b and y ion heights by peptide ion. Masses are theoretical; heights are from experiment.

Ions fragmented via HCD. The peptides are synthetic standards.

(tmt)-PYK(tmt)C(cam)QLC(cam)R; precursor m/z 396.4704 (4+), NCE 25
175.119 : 39 (y1), 224.620 : 4 (y3++), 335.150 : 32 (y2), 424.276 : 70 (b3++), 448.234 : 59 (y3),
504.291 : 14 (b4++), 547.294 : 100 (y6++), 568.320 : 12 (b5++), 576.292 : 37 (y4), 736.323 : 34 (y5)

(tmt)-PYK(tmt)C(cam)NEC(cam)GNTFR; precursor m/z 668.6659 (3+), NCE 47
175.119 : 100 (y1), 322.187 : 18 (y2), 423.235 : 8 (y3), 424.276 : 24 (b3++), 490.286 : 29 (b2),
504.291 : 11 (b4++), 537.278 : 6 (y4), 561.312 : 17 (b5++), 594.299 : 9 (y5), 625.834 : 17 (b6++),
705.849 : 6 (b7++), 754.330 : 20 (y6), 757.856 : 4 (y10++), 791.381 : 7 (b9++), 883.373 : 10 (y7),
997.416 : 5 (y8), 1157.446 : 9 (y9)

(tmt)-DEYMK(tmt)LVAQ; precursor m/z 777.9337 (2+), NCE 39
147.076 : 21 (y1), 218.114 : 7 (y2), 345.197 : 65 (b1), 474.240 : 53 (b2), 541.318 : 2 (y7++),
563.304 : 100 (b5++), 605.839 : 71 (y8++), 619.846 : 90 (b6++), 637.303 : 44 (b3), 669.381 : 46 (b7++),
704.899 : 17 (b8++), 768.344 : 33 (b4), 787.524 : 7 (y5), 1125.601 : 6 (b5), 1210.670 : 6 (y8),
1238.686 : 3 (b6)

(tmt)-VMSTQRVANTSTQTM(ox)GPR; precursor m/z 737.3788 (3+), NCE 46
175.119 : 45 (y1), 272.172 : 27 (y2), 329.193 : 49 (y3), 329.239 : 100 (b1), 460.279 : 63 (b2),
466.763 : 22 (b6++), 547.311 : 55 (b3), 551.816 : 14 (b8++), 608.837 : 20 (b9++), 648.359 : 39 (b4),
659.361 : 20 (b10++), 702.877 : 22 (b11++), 753.401 : 27 (b12++), 776.417 : 29 (b5), 817.430 : 18 (b13++)

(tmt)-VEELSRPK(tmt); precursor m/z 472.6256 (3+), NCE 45
237.168 : 6 (y2++), 329.239 : 19 (b1), 358.734 : 3 (y4++), 376.276 : 63 (y1), 415.276 : 5 (y5++),
458.281 : 46 (b2), 472.274 : 12 (b6++), 473.328 : 100 (y2), 479.798 : 5 (y6++), 544.319 : 6 (y7++),
587.324 : 57 (b3), 700.408 : 13 (b4), 716.462 : 2 (y4), 787.440 : 10 (b5), 1087.631 : 7 (y7)

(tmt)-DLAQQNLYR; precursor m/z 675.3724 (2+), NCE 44
175.119 : 71 (y1), 338.182 : 17 (y2), 345.197 : 100 (b1), 451.266 : 5 (y3), 458.281 : 53 (b2),
529.318 : 59 (b3), 565.309 : 3 (y4), 657.377 : 27 (b4), 693.368 : 2 (y5), 785.435 : 10 (b5),
821.426 : 2 (y6), 892.464 : 4 (y7), 899.478 : 7 (b6), 1005.548 : 12 (y8)

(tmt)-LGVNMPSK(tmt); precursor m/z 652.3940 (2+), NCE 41
343.254 : 34 (b1), 376.276 : 35 (y1), 400.276 : 58 (b2), 403.226 : 8 (y5++), 463.308 : 12 (y2),
499.344 : 30 (b3), 560.361 : 100 (y3), 613.387 : 80 (b4), 691.401 : 20 (y4), 744.428 : 22 (b5),
805.444 : 16 (y5), 841.480 : 2 (b6), 904.512 : 3 (y6), 928.512 : 2 (b7), 961.534 : 13 (y7)

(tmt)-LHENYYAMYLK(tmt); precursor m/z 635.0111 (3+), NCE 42
240.660 : 10 (b2++), 305.182 : 23 (b3++), 343.254 : 13 (b1), 362.203 : 100 (b4++), 376.276 : 41 (y1),
443.735 : 34 (b5++), 480.313 : 23 (b2), 489.360 : 33 (y2), 525.266 : 4 (b6++), 560.785 : 1 (b7++),
609.356 : 12 (b3), 652.423 : 19 (y3), 723.399 : 16 (b4), 783.464 : 9 (y4), 854.501 : 7 (y5),
886.462 : 7 (b5), 1017.564 : 1 (y6), 1049.525 : 2 (b6), 1120.562 : 2 (b7)

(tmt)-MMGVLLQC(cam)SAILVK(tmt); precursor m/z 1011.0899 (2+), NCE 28
361.211 : 28 (b1), 376.276 : 100 (y1), 475.344 : 40 (y2), 492.251 : 23 (b2), 549.273 : 10 (b3),
588.428 : 46 (y3), 648.341 : 43 (b4), 701.512 : 16 (y4), 761.425 : 43 (b5), 772.549 : 8 (y5),
830.988 : 2 (y13++), 859.581 : 13 (y6), 874.509 : 37 (b6), 1002.568 : 51 (b7), 1019.612 : 26 (y7),
1147.671 : 21 (y8), 1162.598 : 4 (b8), 1249.630 : 2 (b9), 1260.755 : 15 (y9), 1320.668 : 7 (b10),
1373.839 : 10 (y10), 1433.752 : 10 (b11), 1472.907 : 2 (y11), 1529.929 : 4 (y12), 1546.836 : 4 (b12),
1645.904 : 4 (b13), 1660.969 : 2 (y13)

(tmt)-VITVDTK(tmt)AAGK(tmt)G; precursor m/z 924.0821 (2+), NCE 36
329.239 : 100 (b1), 442.323 : 60 (b2), 490.319 : 36 (y3), 543.370 : 30 (b3), 545.853 : 92 (y7++),
561.356 : 21 (y4), 632.393 : 25 (y5), 757.466 : 69 (b5), 759.966 : 32 (y11++), 886.566 : 24 (b11++),
989.651 : 29 (y6), 1090.698 : 59 (y7), 1205.725 : 35 (y8), 1286.808 : 24 (b8), 1304.794 : 23 (y9),
1405.842 : 44 (y10), 1518.926 : 30 (y11)

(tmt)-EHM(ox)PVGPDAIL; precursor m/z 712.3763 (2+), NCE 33
245.186 : 5 (y2), 359.213 : 4 (b1), 420.218 : 38 (b5++), 448.729 : 21 (b6++), 496.272 : 21 (b2),
528.303 : 3 (y5), 554.768 : 100 (b8++), 585.324 : 5 (y6), 590.287 : 86 (b9++), 643.307 : 36 (b3),
646.829 : 10 (b10++), 740.360 : 2 (b4), 781.445 : 5 (y8), 839.428 : 23 (b5), 896.450 : 11 (b6),
1108.529 : 2 (b8), 1179.567 : 5 (b9)

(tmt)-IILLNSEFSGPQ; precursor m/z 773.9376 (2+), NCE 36
147.076 : 19 (y1), 244.129 : 100 (y2), 301.151 : 25 (y3), 343.254 : 18 (b1), 388.183 : 7 (y4),
456.338 : 26 (b2), 535.251 : 1 (y5), 569.422 : 35 (b3), 682.506 : 23 (b4), 796.549 : 15 (b5),
883.581 : 8 (b6), 1012.624 : 16 (b7), 1159.692 : 6 (b8), 1246.724 : 4 (b9), 1303.746 : 2 (b10)